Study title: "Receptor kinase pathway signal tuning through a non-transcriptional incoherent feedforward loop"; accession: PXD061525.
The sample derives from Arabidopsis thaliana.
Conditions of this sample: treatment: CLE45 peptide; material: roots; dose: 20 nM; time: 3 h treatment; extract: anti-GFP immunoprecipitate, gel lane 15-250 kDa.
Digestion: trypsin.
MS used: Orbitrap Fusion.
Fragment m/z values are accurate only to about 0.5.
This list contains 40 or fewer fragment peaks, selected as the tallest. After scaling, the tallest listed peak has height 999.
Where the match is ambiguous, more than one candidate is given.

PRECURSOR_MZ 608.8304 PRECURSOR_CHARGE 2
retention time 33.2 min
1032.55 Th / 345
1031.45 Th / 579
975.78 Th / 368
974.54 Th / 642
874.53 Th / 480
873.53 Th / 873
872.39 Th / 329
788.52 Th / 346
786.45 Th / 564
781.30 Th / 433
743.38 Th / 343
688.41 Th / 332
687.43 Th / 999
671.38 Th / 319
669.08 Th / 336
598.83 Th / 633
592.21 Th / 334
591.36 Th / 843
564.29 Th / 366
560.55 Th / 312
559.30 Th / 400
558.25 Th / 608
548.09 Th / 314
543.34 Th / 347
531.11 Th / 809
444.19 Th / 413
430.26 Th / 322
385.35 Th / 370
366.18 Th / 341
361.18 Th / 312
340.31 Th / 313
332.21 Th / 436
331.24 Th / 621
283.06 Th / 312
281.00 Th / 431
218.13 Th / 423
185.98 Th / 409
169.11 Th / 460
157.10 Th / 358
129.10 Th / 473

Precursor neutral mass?
Applying (m/z − 1.00728) × 2 yields 1215.646 Da.

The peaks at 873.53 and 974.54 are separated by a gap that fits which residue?
The gap is 101.01, which matches threonine (T), residue mass 101.05.

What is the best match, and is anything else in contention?
ANGTSVQEVIAK
Match confidence: 99%

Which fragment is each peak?
y1-H2O 129.10, b2 185.98, y2 218.13, y3 331.24, y4 430.26, y6 687.43, y6 M+1 688.41, y7 786.45, y8 873.53, y8 M+1 874.53, y9 974.54, y10 1031.45, y10 M+1 1032.55

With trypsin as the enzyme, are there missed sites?
None were missed.

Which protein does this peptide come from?
CRM-domain containing factor CFM2, chloroplastic (CFM2, Q8L7C2), residues 929 to 940 (other genes whose proteins hold it: 1).

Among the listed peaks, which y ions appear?
y2, y3, y4, y6, y7, y8, y9 and y10.

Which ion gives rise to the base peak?
The ion at m/z 687.43 is y6, corresponding to the last 6 residues (QEVIAK), charge 1+.